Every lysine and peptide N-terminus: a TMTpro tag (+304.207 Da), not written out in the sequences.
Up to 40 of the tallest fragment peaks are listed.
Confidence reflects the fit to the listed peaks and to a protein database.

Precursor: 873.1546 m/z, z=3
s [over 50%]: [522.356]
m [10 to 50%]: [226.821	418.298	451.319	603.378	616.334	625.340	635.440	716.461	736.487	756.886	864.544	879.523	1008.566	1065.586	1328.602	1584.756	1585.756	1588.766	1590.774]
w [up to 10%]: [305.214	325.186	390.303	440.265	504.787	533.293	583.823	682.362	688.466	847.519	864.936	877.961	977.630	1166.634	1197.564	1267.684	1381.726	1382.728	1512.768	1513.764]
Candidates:
1) IGQIYEGTTNMQLQTIAK | 0.99
Modified residues: only the fixed ones | Formula: C103[13C]14H195N25[15N]4O35S | Calculated monoisotopic mass: 2616.4442 Da | Explained intensity: 68% | Bonds covered: 16 of 17 | From protein: Short/branched chain specific acyl-CoA dehydrogenase, mitochondrial (Bd1973, Q6MLN4) | Residues the ladder does not order: G2-Q3
Peak identities: 451.319 [y_1]; 522.356 [y_2]; 635.440 [y_3]; 736.487 [y_4]; 864.544 [y_5]; 977.630 [y_6]; 418.298 [b_1]; 603.378 [b_3]; 716.461 [b_4]; 879.523 [b_5]; 1008.566 [b_6]; 1065.586 [b_7]; 1166.634 [b_8]; 1267.684 [b_9]; 1381.726 [b_10]; 1512.768 [b_11]; 847.519 [y_5-17]; 390.303 [a_1]; 688.466 [a_4]; 305.214 [whole tag]; 1382.728 [b_10 M+1]; 1513.764 [b_11 M+1]

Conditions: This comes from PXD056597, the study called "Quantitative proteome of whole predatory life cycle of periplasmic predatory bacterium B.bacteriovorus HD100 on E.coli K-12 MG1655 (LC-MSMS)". This one is from Bdellovibrio bacteriovorus HD100. Sample details: strain: HD100 and K-12 MG1655; material: cell pellet; genotype: wild type; medium: Ca/HEPES buffer. Protease for the digest: trypsin. What were the spectra measured on? Orbitrap Fusion Lumos.